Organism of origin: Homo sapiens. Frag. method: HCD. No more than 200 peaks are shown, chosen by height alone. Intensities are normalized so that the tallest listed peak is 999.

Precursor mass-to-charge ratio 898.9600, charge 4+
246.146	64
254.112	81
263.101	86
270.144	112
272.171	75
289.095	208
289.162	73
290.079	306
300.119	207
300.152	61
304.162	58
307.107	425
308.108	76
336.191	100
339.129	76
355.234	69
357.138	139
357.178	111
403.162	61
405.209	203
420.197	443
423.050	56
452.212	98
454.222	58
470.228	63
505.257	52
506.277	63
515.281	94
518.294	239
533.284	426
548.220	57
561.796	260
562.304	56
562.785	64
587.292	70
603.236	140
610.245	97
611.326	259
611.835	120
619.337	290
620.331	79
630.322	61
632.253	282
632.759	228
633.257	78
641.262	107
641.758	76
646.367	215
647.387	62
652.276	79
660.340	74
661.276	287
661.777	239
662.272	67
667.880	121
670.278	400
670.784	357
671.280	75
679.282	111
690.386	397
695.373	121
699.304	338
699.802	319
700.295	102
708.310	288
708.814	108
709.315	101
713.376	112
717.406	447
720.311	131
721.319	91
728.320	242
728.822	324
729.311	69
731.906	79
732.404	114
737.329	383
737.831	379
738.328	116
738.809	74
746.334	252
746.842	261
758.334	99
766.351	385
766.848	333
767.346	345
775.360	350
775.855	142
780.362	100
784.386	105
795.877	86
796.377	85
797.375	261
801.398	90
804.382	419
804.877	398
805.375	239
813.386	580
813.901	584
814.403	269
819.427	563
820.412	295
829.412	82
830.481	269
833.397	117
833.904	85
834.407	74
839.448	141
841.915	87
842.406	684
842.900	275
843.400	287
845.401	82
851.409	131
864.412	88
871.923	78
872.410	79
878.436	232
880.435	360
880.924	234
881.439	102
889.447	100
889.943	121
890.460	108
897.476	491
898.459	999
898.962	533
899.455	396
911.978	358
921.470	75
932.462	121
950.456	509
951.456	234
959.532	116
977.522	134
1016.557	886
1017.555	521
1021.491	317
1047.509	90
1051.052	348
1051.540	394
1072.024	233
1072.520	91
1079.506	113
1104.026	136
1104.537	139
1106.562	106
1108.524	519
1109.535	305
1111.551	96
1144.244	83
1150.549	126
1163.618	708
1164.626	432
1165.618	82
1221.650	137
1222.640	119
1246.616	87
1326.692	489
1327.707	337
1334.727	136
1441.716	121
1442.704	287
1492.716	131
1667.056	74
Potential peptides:
- SSLDRPQLPQVLQQSYIFPSSISAMEATITER - near certain, 99%
Modifications: none | Elemental formula: C157H254N42O52S | Precursor error: -3.7 ppm | Intensity explained: 22% | Protein: ER membrane protein complex subunit 1 (EMC1, Q8N766) | Position in protein: 823-854 | Residues whose order the peaks leave open: S1-Q7, L8-Q10, Q14-S15, Y16-I17, P19-I22, E31-R32
Explained peaks:
  304.162 y2
  405.209 y3
  518.294 y4
  619.337 y5
  690.386 y6
  819.427 y7
  950.456 y8
  1021.491 y9
  1108.524 y10
  1492.716 y14
  820.412 y15++
  784.386 b7
  561.796 b10++
  1221.650 b11
  611.326 b11++
  1334.727 b12
  667.880 b12++
  731.906 b13++
  839.448 b15++
  977.522 b17++
  1051.052 b18++
  801.398 y7-H2O
  932.462 y8-H2O
  270.144 b3-H2O
  880.435 b8-NH3
  911.978 b16-H2O++
  898.962 p++++
  403.162 int. AMEA
  732.404 b13++ 13C
  881.439 b8-NH3 13C
  951.456 y8 13C
  1109.535 y10 13C